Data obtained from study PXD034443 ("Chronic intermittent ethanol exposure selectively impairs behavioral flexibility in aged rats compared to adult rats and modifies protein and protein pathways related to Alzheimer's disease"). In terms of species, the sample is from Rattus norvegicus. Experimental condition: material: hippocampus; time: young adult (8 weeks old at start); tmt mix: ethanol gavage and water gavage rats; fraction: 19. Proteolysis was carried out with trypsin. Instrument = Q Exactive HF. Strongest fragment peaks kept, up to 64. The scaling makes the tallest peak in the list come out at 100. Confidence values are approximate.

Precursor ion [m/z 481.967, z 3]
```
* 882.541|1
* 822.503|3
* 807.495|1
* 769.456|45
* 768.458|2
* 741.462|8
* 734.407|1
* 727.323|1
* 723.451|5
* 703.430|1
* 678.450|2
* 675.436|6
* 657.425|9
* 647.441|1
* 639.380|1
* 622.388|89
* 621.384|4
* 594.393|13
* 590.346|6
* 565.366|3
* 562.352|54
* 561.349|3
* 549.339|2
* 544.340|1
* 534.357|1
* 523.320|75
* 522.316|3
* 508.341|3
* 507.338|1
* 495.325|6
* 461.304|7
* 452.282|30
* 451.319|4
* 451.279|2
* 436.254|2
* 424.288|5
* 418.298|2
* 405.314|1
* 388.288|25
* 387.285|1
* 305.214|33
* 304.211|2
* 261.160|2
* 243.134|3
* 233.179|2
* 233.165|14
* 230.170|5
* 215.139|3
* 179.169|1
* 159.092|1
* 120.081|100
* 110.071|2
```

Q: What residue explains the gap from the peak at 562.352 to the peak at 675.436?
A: The gap equals 113.084 and corresponds to leucine or isoleucine (L/I), which has a residue mass of 113.084.

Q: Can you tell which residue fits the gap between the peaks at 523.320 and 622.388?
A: Subtraction gives 99.068, which matches the residue mass of valine (V) (99.068).

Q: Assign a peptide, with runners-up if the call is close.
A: [TMTpro]-FAVFIE[Dehydrated]K[TMTpro], strong, 90%

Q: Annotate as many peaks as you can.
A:
m/z 451.319: y1
m/z 562.352: y2
m/z 675.436: y3
m/z 822.503: y4
m/z 452.282: b1
m/z 523.320: b2
m/z 622.388: b3
m/z 769.456: b4
m/z 882.541: b5
m/z 544.340: y2-H2O
m/z 657.425: y3-H2O
m/z 424.288: a1
m/z 495.325: a2
m/z 594.393: a3
m/z 741.462: a4
m/z 233.165: internal FI-CO
m/z 261.160: internal FI
m/z 120.081: imm F
m/z 305.214: tag ion